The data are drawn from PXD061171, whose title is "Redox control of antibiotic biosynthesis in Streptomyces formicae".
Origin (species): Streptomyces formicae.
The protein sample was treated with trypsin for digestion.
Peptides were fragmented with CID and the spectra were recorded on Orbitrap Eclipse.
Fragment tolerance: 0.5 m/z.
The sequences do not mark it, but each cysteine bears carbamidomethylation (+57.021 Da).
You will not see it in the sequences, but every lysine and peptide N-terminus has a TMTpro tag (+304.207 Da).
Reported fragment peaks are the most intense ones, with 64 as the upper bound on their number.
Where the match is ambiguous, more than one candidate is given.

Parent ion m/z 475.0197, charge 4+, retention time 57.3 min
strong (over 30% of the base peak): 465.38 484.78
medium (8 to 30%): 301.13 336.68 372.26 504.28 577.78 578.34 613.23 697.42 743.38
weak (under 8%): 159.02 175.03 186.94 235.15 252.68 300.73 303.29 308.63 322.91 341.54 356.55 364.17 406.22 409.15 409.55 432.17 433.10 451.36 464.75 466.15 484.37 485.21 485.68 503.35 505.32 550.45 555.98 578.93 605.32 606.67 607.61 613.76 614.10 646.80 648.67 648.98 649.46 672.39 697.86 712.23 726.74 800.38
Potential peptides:
  GAAPAAWPHEPGK (0.99)
Mods: only the fixed ones
Formula: C75[13C]14H135N19[15N]4O22
Precursor mass error: -0.3 ppm
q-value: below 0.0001
Source protein: Phosphate-binding protein (KY5_3809, A0A291QBG6)
Protein positions: 210-222
Organism: Streptomyces formicae
Order not shown by the fragments: G1-A3, P8-E10, P11-K13
Ion assignments:
m/z 159.02: Imm-W
m/z 301.13: b4^2
m/z 303.29: y3^2
m/z 336.68: b5^2
m/z 372.26: b6^2
m/z 465.38: b7^2 or y10^3
m/z 484.78: y6^2
m/z 504.28: b3
m/z 505.32: b3 13C
m/z 577.78: y7^2
m/z 613.23: y8^2
m/z 648.98: y9^2
m/z 672.39: b5
m/z 697.42: y10^2
m/z 743.38: b6